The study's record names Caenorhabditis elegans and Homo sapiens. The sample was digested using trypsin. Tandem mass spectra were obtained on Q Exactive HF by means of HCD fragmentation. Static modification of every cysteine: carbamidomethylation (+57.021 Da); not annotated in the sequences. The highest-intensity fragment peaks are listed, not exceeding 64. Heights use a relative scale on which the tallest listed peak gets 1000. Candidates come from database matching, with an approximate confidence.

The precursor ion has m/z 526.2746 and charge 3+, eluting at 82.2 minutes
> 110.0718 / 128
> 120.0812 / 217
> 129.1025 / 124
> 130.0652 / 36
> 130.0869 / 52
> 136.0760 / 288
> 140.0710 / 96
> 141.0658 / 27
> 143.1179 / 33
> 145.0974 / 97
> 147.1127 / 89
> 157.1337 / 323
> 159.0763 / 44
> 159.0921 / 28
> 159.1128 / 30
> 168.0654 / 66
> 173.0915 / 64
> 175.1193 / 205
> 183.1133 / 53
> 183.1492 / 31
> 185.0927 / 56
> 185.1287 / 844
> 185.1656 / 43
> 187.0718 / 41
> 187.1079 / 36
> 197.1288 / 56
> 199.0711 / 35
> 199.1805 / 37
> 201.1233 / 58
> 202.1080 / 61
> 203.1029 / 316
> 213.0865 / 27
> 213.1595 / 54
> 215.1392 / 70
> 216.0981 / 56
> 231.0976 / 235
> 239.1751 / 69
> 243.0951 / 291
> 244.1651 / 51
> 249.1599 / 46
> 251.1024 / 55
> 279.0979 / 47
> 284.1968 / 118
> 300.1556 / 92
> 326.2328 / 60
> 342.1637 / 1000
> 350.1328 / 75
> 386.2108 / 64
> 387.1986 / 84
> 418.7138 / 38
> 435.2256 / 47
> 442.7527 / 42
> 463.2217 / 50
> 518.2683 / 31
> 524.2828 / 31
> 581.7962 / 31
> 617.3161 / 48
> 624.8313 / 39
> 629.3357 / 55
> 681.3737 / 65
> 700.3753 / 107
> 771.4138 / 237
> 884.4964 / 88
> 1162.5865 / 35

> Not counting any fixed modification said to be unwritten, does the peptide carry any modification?
No.

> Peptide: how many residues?
It contains 14 residues.

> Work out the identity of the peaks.
- 175.1193: y1 +R
- 387.1986: y3 +PD
- 629.3357: y5 +NK
- 700.3753: y6 +A
- 771.4138: y7 +A
- 386.2108: y7²⁺
- 884.4964: y8 +I
- 442.7527: y8²⁺
- 524.2828: y9²⁺ +Y
- 1162.5865: y10 +D
- 581.7962: y10²⁺
- 617.3161: y11²⁺ +A
- 231.0976: b2 +TE
- 213.0865: b2-H2O
- 203.1029: a2
- 300.1556: internal-IAD
- 350.1328: internal-ADY
- 463.2217: internal-IADY
- 136.0760: immonium Y

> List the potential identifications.
TEIADYIAANKPDR
P(correct): 90%
Not ruled out: none